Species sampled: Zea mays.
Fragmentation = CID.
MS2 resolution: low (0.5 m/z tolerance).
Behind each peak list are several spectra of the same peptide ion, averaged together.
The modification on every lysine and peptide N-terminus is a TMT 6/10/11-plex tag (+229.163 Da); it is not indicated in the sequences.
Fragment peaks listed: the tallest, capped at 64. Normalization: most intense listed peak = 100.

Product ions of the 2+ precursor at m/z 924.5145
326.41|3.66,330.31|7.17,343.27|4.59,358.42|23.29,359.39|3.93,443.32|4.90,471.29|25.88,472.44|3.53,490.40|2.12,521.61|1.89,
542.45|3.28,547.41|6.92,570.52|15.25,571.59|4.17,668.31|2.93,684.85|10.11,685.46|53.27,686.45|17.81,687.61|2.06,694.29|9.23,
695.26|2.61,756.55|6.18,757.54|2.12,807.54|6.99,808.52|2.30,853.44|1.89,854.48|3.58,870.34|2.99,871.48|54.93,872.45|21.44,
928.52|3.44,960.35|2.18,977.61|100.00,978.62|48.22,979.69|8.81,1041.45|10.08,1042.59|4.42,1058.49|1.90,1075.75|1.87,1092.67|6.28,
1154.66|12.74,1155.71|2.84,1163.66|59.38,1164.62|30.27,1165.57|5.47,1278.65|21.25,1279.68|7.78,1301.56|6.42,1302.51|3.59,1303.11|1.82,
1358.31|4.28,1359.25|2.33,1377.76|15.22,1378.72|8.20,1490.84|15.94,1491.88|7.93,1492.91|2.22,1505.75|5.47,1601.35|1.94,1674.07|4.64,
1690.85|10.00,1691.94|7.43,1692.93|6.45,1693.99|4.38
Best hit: QLVDADGILFGFPAR
ID confidence: 99%
Mods: only the fixed ones
Molecular formula: C83[13C]4H135N20[15N]O23
Monoisotopic mass: 1847.0144 Da
Intensity explained: 88%
Backbone bonds with an ion: 13 of 14
Marked peaks: 330.31 = a1, 343.27 = y3, 358.42 = b1, 359.39 = b1 iso1, 443.32 = a2, 471.29 = b2, 472.44 = b2 iso1, 490.40 = y4, 542.45 = a3, 547.41 = y5, 570.52 = b3, 571.59 = b3 iso1, 668.31 = b4-NH3, 685.46 = b4, 686.45 = b4 iso1, 694.29 = y6, 695.26 = y6 iso1, 756.55 = b5, 757.54 = b5 iso1, 807.54 = y7, 808.52 = y7 iso1, 853.44 = b6-H2O, 854.48 = b6-NH3, 871.48 = b6, 872.45 = b6 iso1, 928.52 = b7, 977.61 = y9, 978.62 = y9 iso1, 1041.45 = b8, 1042.59 = b8 iso1, 1092.67 = y10, 1154.66 = b9, 1155.71 = b9 iso1, 1163.66 = y11, 1164.62 = y11 iso1, 1278.65 = y12, 1279.68 = y12 iso1, 1377.76 = y13, 1378.72 = y13 iso1, 1490.84 = y14, 1491.88 = y14 iso1, 1505.75 = b12, 1674.07 = b14